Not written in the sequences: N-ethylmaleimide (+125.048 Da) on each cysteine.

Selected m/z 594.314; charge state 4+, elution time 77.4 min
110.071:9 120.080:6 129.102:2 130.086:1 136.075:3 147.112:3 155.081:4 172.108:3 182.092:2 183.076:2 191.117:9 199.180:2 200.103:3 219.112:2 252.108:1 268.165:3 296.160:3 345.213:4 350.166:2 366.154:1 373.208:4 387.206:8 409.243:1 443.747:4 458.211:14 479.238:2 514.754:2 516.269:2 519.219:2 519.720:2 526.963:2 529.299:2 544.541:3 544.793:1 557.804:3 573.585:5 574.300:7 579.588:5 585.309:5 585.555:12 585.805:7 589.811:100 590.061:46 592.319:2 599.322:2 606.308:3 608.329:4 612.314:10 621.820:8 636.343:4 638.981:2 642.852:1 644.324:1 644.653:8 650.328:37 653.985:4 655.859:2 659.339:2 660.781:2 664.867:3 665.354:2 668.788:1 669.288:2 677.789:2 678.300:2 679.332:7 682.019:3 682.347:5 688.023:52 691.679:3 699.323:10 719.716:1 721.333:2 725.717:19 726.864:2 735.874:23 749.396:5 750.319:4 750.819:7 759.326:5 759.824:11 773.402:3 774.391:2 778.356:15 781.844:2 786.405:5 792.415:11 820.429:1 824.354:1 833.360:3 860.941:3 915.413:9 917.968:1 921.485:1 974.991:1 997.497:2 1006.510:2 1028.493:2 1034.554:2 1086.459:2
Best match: QAILNNHILDTLLHGDSSSPTK - near certain, 99%
Modifications: none; Formula: C102H168N30O35; Monoisotopic mass: 2373.2288 Da; Backbone bonds with an ion: 17 of 21; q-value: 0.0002; Source protein: Uncharacterized protein (FGENESH: predicted gene_13.132, A0A0K3CT86); Taxon: Rhodotorula toruloides; Precursor neutral mass: 2373.227 Da; Residues the ladder does not order: T11-L12, P20-T21
Fragment annotation: Imm-H 110.071, y1-H2O 129.102, y1-NH3 130.086, y1 147.112, a2 172.108, b2-H2O 182.092, b2-NH3 183.076, b2 200.103, internal NH 252.108, b3-NH3 296.160, y3 345.213, internal NNH 366.154, b7-H2O(2+) 387.206, b4-NH3 409.243, b8-H2O(2+) 443.747, y9(2+) 458.211, internal LNNH 479.238, y10(2+) 514.754, y19(4+) 516.269, y20(4+) 544.541, y20(4+) iso1 544.793, b10-H2O(2+) 557.804, y16(3+) 574.300, prec-H2O(4+) 589.811, prec-NH3(4+) 590.061, y6 606.308, b11-H2O(2+) 608.329, y17(3+) 612.314, y12(2+) 621.820, b6-H2O 636.343, y18(3+) 650.328, b12-H2O(2+) 664.867, y13(2+) 679.332, y19(3+) 688.023, y7 721.333, y20(3+) 725.717, y14-H2O(2+) 726.864, y14(2+) 735.874, y21(3+) 749.396, b7-H2O 773.402, b7-NH3 774.391, y8 778.356, y15(2+) 792.415, y16(2+) 860.941, y9 915.413, y17(2+) 917.968, y18(2+) 974.991, b19-H2O(2+) 1006.510, y10 1028.493

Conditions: The study covers Yarrowia lipolytica and Rhodotorula toruloides. Recorded for this sample: strain: IFO0880; material: cells; method: label-free data-dependent acquisition, Orbitrap Fusion Lumos. Protein cleavage by trypsin. The data were collected using HCD fragmentation.